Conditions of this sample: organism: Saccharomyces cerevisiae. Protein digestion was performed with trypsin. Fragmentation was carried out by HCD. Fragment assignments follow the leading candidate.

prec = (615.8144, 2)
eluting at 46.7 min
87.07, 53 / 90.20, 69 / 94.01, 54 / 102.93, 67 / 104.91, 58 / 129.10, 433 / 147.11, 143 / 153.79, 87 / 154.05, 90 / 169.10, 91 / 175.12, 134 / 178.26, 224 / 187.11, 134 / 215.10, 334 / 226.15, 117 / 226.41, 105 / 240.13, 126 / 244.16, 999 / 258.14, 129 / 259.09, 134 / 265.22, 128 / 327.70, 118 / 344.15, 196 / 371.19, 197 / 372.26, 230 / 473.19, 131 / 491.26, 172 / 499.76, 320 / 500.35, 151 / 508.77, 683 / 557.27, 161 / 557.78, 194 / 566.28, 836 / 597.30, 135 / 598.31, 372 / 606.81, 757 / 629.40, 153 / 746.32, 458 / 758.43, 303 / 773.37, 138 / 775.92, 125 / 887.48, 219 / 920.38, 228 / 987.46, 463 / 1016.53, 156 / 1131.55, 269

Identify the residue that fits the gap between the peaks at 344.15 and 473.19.
Taking the difference yields 129.04, in agreement with glutamate (E), residue mass 129.04.

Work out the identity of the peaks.
y1-H2O 129.10
y1 147.11
a2 187.11
b2 215.10
y2-H2O 226.15
EK-H2O internal 240.13
y2 244.16
EK internal 258.14
EE internal 259.09
b3 344.15
y3 372.26
b4 473.19
y8-H2O²⁺ 499.76
y4 500.35
y8²⁺ 508.77
y9-H2O²⁺ 557.27
y9-H2O²⁺ isotope 557.78
y9²⁺ 566.28
parent-H2O²⁺ 606.81
y5 629.40
y6 758.43
y7 887.48
b8 987.46
y8 1016.53
y9 1131.55

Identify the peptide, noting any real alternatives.
VDEEEEKKPK
Match confidence: 0.99

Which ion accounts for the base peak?
It is y2 at m/z 244.16: the last 2 residues (PK), charge 1+.

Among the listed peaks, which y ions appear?
y1, y2, y3, y4, y5, y6, y7, y8 and y9.

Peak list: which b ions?
b2, b3, b4 and b8.